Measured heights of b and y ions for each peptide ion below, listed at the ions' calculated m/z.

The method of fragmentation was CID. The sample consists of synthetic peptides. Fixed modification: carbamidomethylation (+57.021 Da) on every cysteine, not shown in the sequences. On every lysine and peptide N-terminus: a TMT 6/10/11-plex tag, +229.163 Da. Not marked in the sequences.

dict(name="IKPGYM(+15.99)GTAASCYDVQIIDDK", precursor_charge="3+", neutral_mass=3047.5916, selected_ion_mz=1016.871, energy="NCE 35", peaks={343.254: (2, "b1"), 350.760: (2, "b2^2+"), 376.276: (20, "y1"), 427.797: (1, "b4^2+"), 491.303: (13, "y2"), 509.328: (2, "b5^2+"), 582.846: (2, "b6^2+"), 587.829: (2, "y8^2+"), 606.330: (15, "y3"), 611.357: (2, "b7^2+"), 661.881: (2, "b8^2+"), 669.361: (1, "y9^2+"), 697.399: (12, "b9^2+"), 700.512: (18, "b2"), 719.414: (32, "y4"), 732.918: (12, "b10^2+"), 749.376: (2, "y10^2+"), 776.434: (5, "b11^2+"), 792.892: (1, "y11^2+"), 797.565: (1, "b3"), 832.498: (19, "y5"), 854.586: (2, "b4"), 856.449: (6, "b12^2+"), 914.453: (2, "y14^2+"), 937.981: (12, "b13^2+"), 942.964: (10, "y15^2+"), 960.556: (21, "y6"), 995.494: (100, "b14^2+"), 1045.029: (28, "b15^2+"), 1059.625: (13, "y7"), 1109.058: (25, "b16^2+"), 1164.685: (3, "b6"), 1165.600: (22, "b17^2+"), 1174.652: (12, "y8"), 1175.051: (12, "y19^2+"), 1221.707: (4, "b7"), 1222.142: (12, "b18^2+"), 1279.655: (13, "b19^2+"), 1322.754: (2, "b8"), 1337.169: (5, "b20^2+"), 1337.715: (27, "y9"), 1353.680: (3, "y20^2+"), 1393.791: (2, "b9"), 1464.828: (2, "b10"), 1497.746: (4, "y10"), 1551.860: (1, "b11"), 1584.778: (5, "y11"), 1655.815: (3, "y12")})

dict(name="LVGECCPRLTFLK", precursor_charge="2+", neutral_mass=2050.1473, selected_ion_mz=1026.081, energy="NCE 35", peaks={343.254: (19, "b1"), 376.276: (63, "y1"), 442.323: (34, "b2"), 489.360: (21, "y2"), 499.344: (15, "b3"), 503.834: (12, "y6^2+"), 552.361: (4, "y7^2+"), 601.305: (6, "b8^2+"), 628.387: (28, "b4"), 632.376: (6, "y8^2+"), 636.428: (18, "y3"), 657.847: (3, "b9^2+"), 708.370: (21, "b10^2+"), 712.391: (66, "y9^2+"), 737.476: (32, "y4"), 776.912: (7, "y10^2+"), 781.905: (12, "b11^2+"), 788.417: (21, "b5"), 805.423: (29, "y11^2+"), 838.447: (47, "b12^2+"), 850.560: (19, "y5"), 854.957: (50, "y12^2+"), 948.448: (100, "b6"), 1006.661: (12, "y6"), 1103.714: (57, "y7"), 1201.602: (18, "b8"), 1263.745: (12, "y8"), 1314.686: (3, "b9"), 1415.734: (9, "b10"), 1423.775: (31, "y9"), 1552.818: (10, "y10"), 1562.802: (13, "b11"), 1609.839: (53, "y11"), 1675.886: (29, "b12"), 1708.908: (38, "y12")})

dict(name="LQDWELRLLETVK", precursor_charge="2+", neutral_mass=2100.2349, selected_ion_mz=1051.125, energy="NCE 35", peaks={343.254: (7, "b1"), 376.276: (33, "y1"), 471.313: (7, "b2"), 475.344: (8, "y2"), 576.392: (34, "y3"), 585.827: (6, "b7^2+"), 586.340: (71, "b3"), 600.898: (28, "y8^2+"), 642.369: (3, "b8^2+"), 665.419: (1, "y9^2+"), 698.911: (4, "b9^2+"), 705.434: (15, "y4"), 758.458: (100, "y10^2+"), 763.432: (16, "b10^2+"), 772.419: (11, "b4"), 813.956: (11, "b11^2+"), 815.972: (9, "y11^2+"), 818.518: (15, "y5"), 863.490: (11, "b12^2+"), 880.001: (6, "y12^2+"), 901.462: (35, "b5"), 931.603: (21, "y6"), 1014.546: (18, "b6"), 1087.704: (8, "y7"), 1170.647: (10, "b7"), 1200.788: (36, "y8"), 1283.731: (5, "b8"), 1329.830: (6, "y9"), 1396.815: (11, "b9"), 1515.910: (53, "y10"), 1525.858: (28, "b10"), 1626.905: (5, "b11"), 1630.937: (6, "y11"), 1725.974: (16, "b12"), 1758.995: (5, "y12")})

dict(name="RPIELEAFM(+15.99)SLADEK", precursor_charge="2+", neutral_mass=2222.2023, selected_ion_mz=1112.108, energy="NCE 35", peaks={376.276: (36, "y1"), 386.271: (12, "b1"), 505.318: (100, "y2"), 596.408: (5, "b3"), 620.345: (16, "y3"), 628.823: (3, "y9^2+"), 666.863: (4, "b9^2+"), 691.382: (12, "y4"), 693.345: (1, "y10^2+"), 725.451: (26, "b4"), 749.887: (2, "y11^2+"), 766.921: (5, "b11^2+"), 802.439: (31, "b12^2+"), 804.466: (10, "y5"), 814.408: (3, "y12^2+"), 838.535: (6, "b5"), 859.953: (22, "b13^2+"), 870.950: (4, "y13^2+"), 891.498: (23, "y6"), 919.476: (4, "y14^2+"), 924.474: (27, "b14^2+"), 967.577: (51, "b6"), 1038.615: (22, "b7"), 1185.683: (18, "b8"), 1256.639: (11, "y9"), 1332.718: (7, "b9"), 1385.682: (4, "y10"), 1419.750: (3, "b10"), 1498.766: (10, "y11"), 1532.834: (9, "b11"), 1603.872: (6, "b12"), 1627.809: (2, "y12"), 1718.898: (49, "b13"), 1837.945: (12, "y14"), 1847.941: (18, "b14")})

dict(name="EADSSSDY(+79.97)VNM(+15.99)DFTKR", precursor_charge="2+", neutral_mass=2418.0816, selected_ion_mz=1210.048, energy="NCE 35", peaks={359.213: (5, "b1"), 430.250: (7, "b2"), 532.377: (5, "y2"), 545.277: (100, "b3"), 632.309: (9, "b4"), 633.424: (7, "y3"), 719.341: (9, "b5"), 749.852: (2, "y9^2+"), 780.493: (94, "y4"), 806.373: (6, "b6"), 807.365: (1, "y10^2+"), 895.520: (9, "y5"), 921.400: (81, "b7"), 937.913: (11, "y13^2+"), 995.427: (2, "y14^2+"), 1030.945: (13, "y15^2+"), 1042.555: (9, "y6"), 1122.992: (9, "b15^2+"), 1156.598: (14, "y7"), 1164.430: (12, "b8"), 1255.667: (4, "y8"), 1263.498: (10, "b9"), 1377.541: (6, "b10"), 1498.696: (29, "y9"), 1524.576: (4, "b11"), 1613.723: (2, "y10"), 1639.603: (28, "b12"), 1700.755: (4, "y11"), 1786.672: (2, "b13"), 1787.787: (4, "y12"), 1874.819: (30, "y13"), 1989.846: (2, "y14")})

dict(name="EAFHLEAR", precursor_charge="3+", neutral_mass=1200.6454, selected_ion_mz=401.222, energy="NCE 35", peaks={175.119: (5, "y1"), 244.645: (2, "y4^2+"), 246.156: (43, "y2"), 313.174: (39, "y5^2+"), 357.692: (78, "b4^2+"), 359.213: (7, "b1"), 375.199: (52, "y3"), 386.709: (2, "y6^2+"), 414.234: (13, "b5^2+"), 422.227: (5, "y7^2+"), 430.250: (15, "b2"), 478.756: (27, "b6^2+"), 488.283: (100, "y4"), 514.274: (5, "b7^2+"), 577.318: (90, "b3"), 625.342: (8, "y5"), 714.377: (9, "b4")})